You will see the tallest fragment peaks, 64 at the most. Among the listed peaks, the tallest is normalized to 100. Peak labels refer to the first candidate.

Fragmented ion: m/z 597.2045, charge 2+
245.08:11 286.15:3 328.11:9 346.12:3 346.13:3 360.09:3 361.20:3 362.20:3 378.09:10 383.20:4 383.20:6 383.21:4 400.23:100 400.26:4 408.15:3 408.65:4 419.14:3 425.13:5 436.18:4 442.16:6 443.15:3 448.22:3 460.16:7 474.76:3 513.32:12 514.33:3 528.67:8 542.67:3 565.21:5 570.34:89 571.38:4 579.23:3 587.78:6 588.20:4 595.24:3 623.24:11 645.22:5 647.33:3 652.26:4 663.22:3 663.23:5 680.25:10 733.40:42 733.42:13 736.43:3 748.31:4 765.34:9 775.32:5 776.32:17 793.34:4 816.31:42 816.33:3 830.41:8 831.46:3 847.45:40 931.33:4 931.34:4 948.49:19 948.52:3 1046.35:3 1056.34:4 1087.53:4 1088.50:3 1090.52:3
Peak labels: 361.20 -> y_2 +WR | 816.31 -> y_5 +PDY(ph) | 408.65 -> y_5++ | 931.33 -> y_6 +D | 1046.35 -> y_7 +D | 378.09 -> b_3 +M(ox)DD | 360.09 -> b_3-H2O | 588.20 -> precursor-H2O++
Proposed peptide: M(ox)DDPDY(ph)WR
Certainty: probable
Theoretical neutral mass: 1192.3896 Da
Explained intensity: 12%
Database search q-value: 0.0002
Protein's organism: Homo sapiens
Neutral mass: 1192.394 Da
Stretches of unproven order: P4-Y6, W7-R8

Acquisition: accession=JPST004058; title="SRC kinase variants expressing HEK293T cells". Source species: Homo sapiens. The sample: strain: HEK293T; material: cell lysate; extract: TiO2 phosphopeptide enrichment. Enzyme: trypsin.